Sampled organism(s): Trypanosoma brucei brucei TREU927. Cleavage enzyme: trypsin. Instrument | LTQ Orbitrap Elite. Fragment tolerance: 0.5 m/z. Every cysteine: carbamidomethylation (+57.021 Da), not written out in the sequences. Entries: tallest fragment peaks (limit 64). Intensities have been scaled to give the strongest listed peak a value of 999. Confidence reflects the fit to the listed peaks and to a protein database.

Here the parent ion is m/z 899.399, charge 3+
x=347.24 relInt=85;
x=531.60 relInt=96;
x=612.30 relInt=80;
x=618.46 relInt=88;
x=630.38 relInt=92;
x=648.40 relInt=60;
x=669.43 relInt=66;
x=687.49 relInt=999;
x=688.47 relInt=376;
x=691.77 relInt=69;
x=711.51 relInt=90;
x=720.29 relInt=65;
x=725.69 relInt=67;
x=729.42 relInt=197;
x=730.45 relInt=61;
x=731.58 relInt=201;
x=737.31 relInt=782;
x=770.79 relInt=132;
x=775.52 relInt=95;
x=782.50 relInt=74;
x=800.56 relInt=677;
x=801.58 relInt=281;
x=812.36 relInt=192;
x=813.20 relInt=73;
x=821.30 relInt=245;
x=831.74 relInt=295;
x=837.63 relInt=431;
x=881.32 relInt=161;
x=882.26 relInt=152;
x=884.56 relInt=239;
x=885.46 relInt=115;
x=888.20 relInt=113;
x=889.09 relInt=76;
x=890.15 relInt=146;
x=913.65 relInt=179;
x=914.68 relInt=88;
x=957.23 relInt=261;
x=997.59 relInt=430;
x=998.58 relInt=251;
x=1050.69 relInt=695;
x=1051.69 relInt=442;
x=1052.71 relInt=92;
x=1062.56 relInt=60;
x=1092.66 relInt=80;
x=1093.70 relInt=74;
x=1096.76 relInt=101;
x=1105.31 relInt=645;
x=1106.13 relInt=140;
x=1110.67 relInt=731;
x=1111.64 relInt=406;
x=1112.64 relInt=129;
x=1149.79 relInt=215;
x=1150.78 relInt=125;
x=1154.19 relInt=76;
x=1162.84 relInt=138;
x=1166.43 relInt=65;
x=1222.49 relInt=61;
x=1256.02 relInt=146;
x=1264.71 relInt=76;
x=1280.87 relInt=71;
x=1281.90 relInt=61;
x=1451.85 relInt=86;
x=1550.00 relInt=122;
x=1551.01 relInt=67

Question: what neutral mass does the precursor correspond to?
Take the m/z, subtract 1.00728, multiply what remains by 3, and you get 2695.175 Da.

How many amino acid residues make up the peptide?
Length: 23 residues.

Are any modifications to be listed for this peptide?
The answer is no.

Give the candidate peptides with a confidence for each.
SVWDPAQHNPNWSDSYGHDITNR
Conf.: 0.99
Alternative assignments: nothing close

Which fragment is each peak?
| m/z | ion |
|---|---|
| 618.46 | y5 |
| 725.69 | y12(2+) |
| 737.31 | y19(3+) |
| 775.52 | y20(3+) |
| 812.36 | y7 |
| 813.20 | y7 iso1 |
| 831.74 | y14(2+) or y21-H2O(3+) |
| 837.63 | y21(3+) |
| 888.20 | y15(2+) |
| 957.23 | y16(2+) |
| 1062.56 | y9 |
| 1105.31 | y19(2+) |
| 1162.84 | y20(2+) |
| 1256.02 | y21(2+) |
| 1264.71 | y11 |